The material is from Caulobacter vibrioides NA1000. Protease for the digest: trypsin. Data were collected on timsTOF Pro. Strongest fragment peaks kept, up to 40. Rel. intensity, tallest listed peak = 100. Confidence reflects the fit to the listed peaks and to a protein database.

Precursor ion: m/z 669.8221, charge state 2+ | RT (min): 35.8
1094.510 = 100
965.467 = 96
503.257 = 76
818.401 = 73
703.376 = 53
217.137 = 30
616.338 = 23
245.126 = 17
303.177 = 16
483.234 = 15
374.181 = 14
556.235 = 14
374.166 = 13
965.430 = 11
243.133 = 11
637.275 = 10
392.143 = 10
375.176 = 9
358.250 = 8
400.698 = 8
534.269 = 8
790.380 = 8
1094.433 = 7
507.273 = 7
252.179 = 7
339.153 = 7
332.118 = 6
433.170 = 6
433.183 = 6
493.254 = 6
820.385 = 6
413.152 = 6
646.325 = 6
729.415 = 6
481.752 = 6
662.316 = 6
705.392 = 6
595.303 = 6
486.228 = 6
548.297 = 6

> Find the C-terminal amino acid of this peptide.
Arginine, symbol R.

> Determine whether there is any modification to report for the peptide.
None to report.

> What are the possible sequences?
MIEFDSIEAQR
Confidence: high
Close rivals: none in contention

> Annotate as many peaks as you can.
a2 = 217.137, IE internal = 243.133, y2 = 303.177, EFD internal = 392.143, y7-H2O^2+ = 400.698, y8^2+ = 483.234, y4-NH3 = 486.228, y4 = 503.257, y10-H2O^2+ = 595.303, y5 = 616.338, y6 = 703.376, y7 = 818.401, b8 = 965.430, y8 = 965.467, y9 = 1094.510

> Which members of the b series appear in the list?
b8.

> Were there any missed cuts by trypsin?
None were missed.

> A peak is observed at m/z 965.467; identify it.
What appears at m/z 965.467 is y8, namely the last 8 residues (FDSIEAQR), charge 1+.

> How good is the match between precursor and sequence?
The error is +0.8 ppm, given a calculated m/z of 669.8216.